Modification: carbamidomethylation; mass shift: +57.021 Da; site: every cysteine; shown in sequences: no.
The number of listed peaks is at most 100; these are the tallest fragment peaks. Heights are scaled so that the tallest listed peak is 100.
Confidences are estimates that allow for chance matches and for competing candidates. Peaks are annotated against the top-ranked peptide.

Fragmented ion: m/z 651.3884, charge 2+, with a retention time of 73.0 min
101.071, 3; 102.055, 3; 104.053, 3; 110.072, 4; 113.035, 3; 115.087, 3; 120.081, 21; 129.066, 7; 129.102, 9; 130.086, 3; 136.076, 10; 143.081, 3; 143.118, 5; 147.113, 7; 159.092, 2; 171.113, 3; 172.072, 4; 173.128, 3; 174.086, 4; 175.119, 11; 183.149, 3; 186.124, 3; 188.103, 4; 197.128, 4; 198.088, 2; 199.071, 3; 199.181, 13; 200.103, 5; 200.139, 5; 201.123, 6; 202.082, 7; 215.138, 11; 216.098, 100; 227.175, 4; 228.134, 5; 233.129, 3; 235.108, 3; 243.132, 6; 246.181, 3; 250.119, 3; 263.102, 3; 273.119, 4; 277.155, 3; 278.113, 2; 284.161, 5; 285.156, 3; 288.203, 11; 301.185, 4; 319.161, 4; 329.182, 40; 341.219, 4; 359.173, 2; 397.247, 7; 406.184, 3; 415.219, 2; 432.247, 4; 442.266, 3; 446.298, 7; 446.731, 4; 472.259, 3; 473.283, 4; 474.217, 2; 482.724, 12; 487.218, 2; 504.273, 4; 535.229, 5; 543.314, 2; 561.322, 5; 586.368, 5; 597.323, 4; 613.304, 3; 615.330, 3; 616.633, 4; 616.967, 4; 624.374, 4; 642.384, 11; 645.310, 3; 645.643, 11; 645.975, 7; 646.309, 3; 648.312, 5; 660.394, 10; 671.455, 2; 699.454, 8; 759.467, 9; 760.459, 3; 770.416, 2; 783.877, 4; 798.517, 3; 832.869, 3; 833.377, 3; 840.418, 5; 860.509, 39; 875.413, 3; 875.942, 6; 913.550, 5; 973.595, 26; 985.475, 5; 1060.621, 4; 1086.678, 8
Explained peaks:
| m/z | ion |
|---|---|
| 147.113 | y1 +K |
| 246.181 | y2 +V |
| 446.298 | y4 +SL |
| 561.322 | y5 +N[Deamidated] |
| 660.394 | y6 +V |
| 759.467 | y7 +V |
| 860.509 | y8 +T |
| 973.595 | y9 +I |
| 1086.678 | y10 +I |
| 216.098 | b2 +TN |
| 329.182 | b3 +I |
| 442.266 | b4 +I |
| 543.314 | b5 +T |
| 642.384 | b6 +V |
| 129.102 | y1-H2O |
| 130.086 | y1-NH3 |
| 198.088 | b2-H2O |
| 199.071 | b2-NH3 |
| 624.374 | b6-H2O |
| 188.103 | a2 |
| 301.185 | a3 |
| 173.128 | int. TV-CO |
| 197.128 | int. IT-H2O |
| 199.181 | int. II-CO |
| 200.139 | int. NI-CO |
| 201.123 | int. TV |
| 215.138 | int. IT |
| 227.175 | int. II |
| 228.134 | int. NI |
| 341.219 | int. NII |
| 415.219 | int. TVVN[Deamidated] |
Match: TNIITVVN[Deamidated]SLVK
P(correct): 99%
Not ruled out: none close
Elemental formula: C58H104N14O19 | Calculated monoisotopic mass: 1300.7602 Da | Mass error: +1.6 ppm | Bond coverage: 9 of 11 | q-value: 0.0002 | From protein: Apolipophorin (PSYICH_LOCUS3168, A0A9P0CET2) | Protein positions: 1227-1238 | Organism: Psylliodes chrysocephalus | Observed mass: 1300.762 Da | Stretches of unproven order: T1-N2, S9-L10

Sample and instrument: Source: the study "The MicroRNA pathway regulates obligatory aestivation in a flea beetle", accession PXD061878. The sample material stems from Psylliodes chrysocephalus. Recorded for this sample: material: whole body, adult females (pool of 4). Proteolysis: trypsin. Precursors were fragmented using HCD; instrument: Q Exactive.